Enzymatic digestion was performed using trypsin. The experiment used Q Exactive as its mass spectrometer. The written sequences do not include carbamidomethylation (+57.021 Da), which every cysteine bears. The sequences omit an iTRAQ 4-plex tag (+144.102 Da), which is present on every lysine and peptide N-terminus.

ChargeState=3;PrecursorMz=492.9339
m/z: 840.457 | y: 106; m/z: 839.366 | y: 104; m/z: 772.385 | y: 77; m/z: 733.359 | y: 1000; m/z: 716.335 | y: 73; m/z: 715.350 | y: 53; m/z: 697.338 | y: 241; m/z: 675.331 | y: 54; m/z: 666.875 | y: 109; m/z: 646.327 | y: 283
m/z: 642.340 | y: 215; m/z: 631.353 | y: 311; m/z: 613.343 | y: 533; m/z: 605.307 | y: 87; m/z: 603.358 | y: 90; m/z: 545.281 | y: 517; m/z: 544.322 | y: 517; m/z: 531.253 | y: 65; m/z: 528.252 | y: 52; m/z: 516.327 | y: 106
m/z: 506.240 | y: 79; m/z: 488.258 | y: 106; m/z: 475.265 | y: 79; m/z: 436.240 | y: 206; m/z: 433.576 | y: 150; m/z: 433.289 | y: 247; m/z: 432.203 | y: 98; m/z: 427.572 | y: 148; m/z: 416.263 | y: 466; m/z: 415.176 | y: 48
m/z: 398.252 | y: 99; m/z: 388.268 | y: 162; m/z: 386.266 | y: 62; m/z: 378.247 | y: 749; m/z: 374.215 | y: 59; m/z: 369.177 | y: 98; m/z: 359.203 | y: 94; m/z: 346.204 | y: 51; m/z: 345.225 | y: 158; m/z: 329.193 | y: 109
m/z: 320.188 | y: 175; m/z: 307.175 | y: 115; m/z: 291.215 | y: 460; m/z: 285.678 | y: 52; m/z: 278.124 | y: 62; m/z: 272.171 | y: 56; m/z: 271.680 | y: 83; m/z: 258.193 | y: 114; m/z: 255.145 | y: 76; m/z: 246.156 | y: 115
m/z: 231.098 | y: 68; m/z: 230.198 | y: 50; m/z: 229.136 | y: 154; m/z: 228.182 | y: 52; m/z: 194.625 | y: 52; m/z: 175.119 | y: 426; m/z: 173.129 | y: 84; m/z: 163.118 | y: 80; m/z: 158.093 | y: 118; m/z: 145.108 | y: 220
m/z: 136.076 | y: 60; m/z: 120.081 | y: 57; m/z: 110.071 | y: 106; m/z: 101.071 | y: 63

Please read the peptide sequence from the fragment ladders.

Neutral mass 1475.780 Da (precursor m/z 492.9339, 3+).

y ions, from the C-terminus, starting at water plus a proton (19.018):
y1 175.119: +156.101 = R
y2 246.156: +71.037 = A
y3 374.215: +128.059 = Q
y4 488.258: +114.043 = N
y5 545.281: +57.023 = G
y6 646.327: +101.046 = T
y7 733.359: +87.032 = S
MH+ exceeds the last y ion by 743.43, corresponding to a stretch of undetermined residues

From the N-terminus, the b series, with one proton (1.007) as its origin:
b1 258.193: +257.186 = L/I with the terminal +144.10
b2 345.225: +87.032 = S
b3 416.263: +71.038 = A
b4 544.322: +128.059 = Q
b5 631.353: +87.031 = S

The complement of y 733.359 lies 113.08 from b 631.353: L/I

Matched to LSAQSISTGNQAR, 1475.781 Da calc. Caveat: nothing in these steps tells L from I.

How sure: secure, 99%
Assigned peaks:
imm Q	101.071
tag ion	145.108
y1-NH3	158.093
y1	175.119
a1	230.198
y2	246.156
b1	258.193
b2	345.225
y3	374.215
a3	388.268
b3-H2O	398.252
b3	416.263
y4	488.258
a4	516.327
y5-NH3	528.252
b4	544.322
y5	545.281
a5	603.358
b5-H2O	613.343
b5	631.353
y6	646.327
y7-H2O	715.350
y7-NH3	716.335
y7	733.359